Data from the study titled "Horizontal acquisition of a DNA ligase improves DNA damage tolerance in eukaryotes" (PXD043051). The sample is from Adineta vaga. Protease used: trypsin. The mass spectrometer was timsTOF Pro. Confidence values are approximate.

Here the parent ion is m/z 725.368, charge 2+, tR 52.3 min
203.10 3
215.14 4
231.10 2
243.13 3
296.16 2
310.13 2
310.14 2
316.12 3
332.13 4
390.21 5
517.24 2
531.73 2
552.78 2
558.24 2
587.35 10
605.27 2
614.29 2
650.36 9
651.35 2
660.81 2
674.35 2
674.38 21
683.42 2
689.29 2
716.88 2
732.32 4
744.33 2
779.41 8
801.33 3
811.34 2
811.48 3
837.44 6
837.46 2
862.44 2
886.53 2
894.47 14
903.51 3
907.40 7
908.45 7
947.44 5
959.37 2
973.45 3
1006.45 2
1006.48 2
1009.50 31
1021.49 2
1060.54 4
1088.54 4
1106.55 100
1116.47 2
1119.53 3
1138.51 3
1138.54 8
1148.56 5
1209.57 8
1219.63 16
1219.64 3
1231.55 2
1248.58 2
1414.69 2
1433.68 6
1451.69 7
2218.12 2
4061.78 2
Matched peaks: [(390.21, "y3"), (650.36, "y5"), (779.41, "y6"), (908.45, "y7"), (1009.50, "y8"), (1106.55, "y9"), (1219.63, "y10"), (231.10, "b2"), (947.44, "b8"), (1088.54, "y9-H2O"), (203.10, "a2")]
Peptide candidates:
1. TEIPTEEFISQR - 99%
Formula: C63H100N16O23 | Calculated mass: 1448.7147 Da | Matched intensity: 50% | Observed mass: 1448.721 Da | Order taken from the database: T1-E2, S10-R12
Likely interfering peptide: ELAEDGYSGLEIR, charge 2, m/z 726.36; its peaks: b2 243.13, b5 558.24, y5 587.35, y6 674.38, y8 894.47, y10 1138.54, y11 1209.57